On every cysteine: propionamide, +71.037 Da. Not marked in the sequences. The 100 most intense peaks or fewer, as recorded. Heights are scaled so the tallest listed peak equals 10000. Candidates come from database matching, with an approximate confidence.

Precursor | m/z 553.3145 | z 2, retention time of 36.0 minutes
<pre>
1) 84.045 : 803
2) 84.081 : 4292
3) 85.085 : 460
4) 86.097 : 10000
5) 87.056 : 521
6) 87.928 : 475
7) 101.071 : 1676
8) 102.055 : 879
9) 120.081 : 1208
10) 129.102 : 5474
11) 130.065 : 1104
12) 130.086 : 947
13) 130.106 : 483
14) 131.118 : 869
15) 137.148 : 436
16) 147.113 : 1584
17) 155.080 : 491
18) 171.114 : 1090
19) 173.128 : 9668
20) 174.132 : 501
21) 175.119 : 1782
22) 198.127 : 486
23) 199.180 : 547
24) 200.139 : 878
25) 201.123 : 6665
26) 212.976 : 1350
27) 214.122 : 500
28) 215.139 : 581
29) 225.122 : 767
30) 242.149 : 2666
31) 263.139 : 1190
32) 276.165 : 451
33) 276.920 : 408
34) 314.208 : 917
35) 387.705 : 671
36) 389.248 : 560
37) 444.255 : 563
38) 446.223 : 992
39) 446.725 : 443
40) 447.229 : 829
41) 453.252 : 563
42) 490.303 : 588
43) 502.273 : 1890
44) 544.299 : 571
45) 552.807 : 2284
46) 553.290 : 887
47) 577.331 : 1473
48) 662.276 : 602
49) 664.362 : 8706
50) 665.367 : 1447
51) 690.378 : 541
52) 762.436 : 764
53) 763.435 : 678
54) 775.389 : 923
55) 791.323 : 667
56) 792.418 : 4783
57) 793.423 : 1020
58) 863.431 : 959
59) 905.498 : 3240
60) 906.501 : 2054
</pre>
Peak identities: 84.045: immonium Q-NH3 | 86.097: immonium L/I | 101.071: immonium Q | 173.128: a2 | 174.132: a2 M+1 | 175.119: y1 | 201.123: b2 | 215.139: TL internal | 242.149: LQ internal | 276.165: y2 | 314.208: b3 | 387.705: y7-H2O++ | 389.248: y3 | 444.255: y8-H2O++ | 453.252: y8++ | 490.303: y4 | 544.299: precursor-H2O++ | 577.331: y5 | 664.362: y6 | 665.367: y6 M+1 | 775.389: y7-NH3 | 792.418: y7 | 793.423: y7 M+1 | 905.498: y8 | 906.501: y8 M+1
Shortlist:
#1 SILQSSTLTR | very high, 99%
Mods: none
Molecular formula: C46H84N14O17
Precursor error: +0.5 ppm
Share of listed intensity explained: 62%
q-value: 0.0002
Observed mass: 1104.614 Da
Order not shown by the fragments: S1-I2

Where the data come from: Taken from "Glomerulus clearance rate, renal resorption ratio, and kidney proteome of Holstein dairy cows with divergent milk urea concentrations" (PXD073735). The sample material stems from Bos taurus. Sample details: strain: German Holstein; material: kidney cortex and medulla; medium: total mixed ration, 15% crude protein. The protein sample was treated with trypsin for digestion. What were the spectra measured on? Q Exactive HF.